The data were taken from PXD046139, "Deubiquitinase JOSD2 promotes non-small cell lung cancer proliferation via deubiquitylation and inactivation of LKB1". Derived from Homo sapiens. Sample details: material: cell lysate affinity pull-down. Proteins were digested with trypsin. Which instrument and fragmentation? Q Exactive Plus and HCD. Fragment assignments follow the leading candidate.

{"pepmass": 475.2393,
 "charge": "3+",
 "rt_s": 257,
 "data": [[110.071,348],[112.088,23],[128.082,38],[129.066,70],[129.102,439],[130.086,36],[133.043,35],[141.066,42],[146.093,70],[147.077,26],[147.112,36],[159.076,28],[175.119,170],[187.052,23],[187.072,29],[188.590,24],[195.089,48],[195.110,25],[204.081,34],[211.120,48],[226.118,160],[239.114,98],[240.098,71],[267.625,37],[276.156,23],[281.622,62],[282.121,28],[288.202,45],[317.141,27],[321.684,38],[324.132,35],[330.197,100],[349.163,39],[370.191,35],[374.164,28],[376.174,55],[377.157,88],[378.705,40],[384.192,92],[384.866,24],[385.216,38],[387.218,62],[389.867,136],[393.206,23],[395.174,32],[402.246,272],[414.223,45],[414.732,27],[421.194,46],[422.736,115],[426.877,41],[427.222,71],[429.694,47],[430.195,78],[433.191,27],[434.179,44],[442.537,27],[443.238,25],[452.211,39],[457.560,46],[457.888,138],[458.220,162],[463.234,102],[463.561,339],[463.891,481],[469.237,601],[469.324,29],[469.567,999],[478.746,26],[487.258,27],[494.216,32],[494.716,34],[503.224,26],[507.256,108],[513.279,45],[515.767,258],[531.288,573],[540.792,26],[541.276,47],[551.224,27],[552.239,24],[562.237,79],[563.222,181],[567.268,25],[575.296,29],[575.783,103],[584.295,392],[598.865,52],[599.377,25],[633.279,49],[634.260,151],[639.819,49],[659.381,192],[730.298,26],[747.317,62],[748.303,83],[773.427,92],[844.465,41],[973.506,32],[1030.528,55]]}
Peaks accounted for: 175.119 -> y1+, 288.202 -> y2+, 402.246 -> y3+, 531.288 -> y4+, 659.381 -> y5+, 330.197 -> y5++, 773.427 -> y6+, 387.218 -> y6++, 844.465 -> y7+, 422.736 -> y7++, 973.506 -> y8+, 487.258 -> y8++, 1030.528 -> y9+, 515.767 -> y9++, 584.295 -> y10++, 389.867 -> y10+++, 385.216 -> y3-NH3+, 513.279 -> y4-H2O+, 321.684 -> y5-NH3++, 378.705 -> y6-NH3++, 414.223 -> y7-NH3++, 478.746 -> y8-NH3++, 507.256 -> y9-NH3++, 575.296 -> y10-H2O++, 575.783 -> y10-NH3++, 639.819 -> y11-NH3++, 239.114 -> b2-H2O+, 240.098 -> b2-NH3+, 376.174 -> b3-H2O+, 377.157 -> b3-NH3+, 188.590 -> b3-H2O++, 433.191 -> b4-H2O+, 434.179 -> b4-NH3+, 562.237 -> b5-H2O+, 563.222 -> b5-NH3+, 281.622 -> b5-H2O++, 633.279 -> b6-H2O+, 634.260 -> b6-NH3+, 317.141 -> b6-H2O++, 747.317 -> b7-H2O+, 748.303 -> b7-NH3+, 374.164 -> b7-H2O++, 503.224 -> b9-NH3++, 469.237 -> precursor-H2O+++, 469.567 -> precursor-NH3+++, 159.076 -> int GE-CO, 187.072 -> int GE, 195.089 -> int HG, 324.132 -> int HGE, 110.071 -> immonium H, 112.088 -> immonium R-NH3
Putative peptide: QQHGEANKENIR (very strong, 99%)
Mass error: -0.2 ppm
Intensity explained: 65%
Backbone bonds with an ion: 10 of 11
Protein match: Pre-mRNA-splicing factor SPF27 (BCAS2, O75934)
Species: Homo sapiens
Precursor neutral mass: 1422.696 Da
Stretches of unproven order: none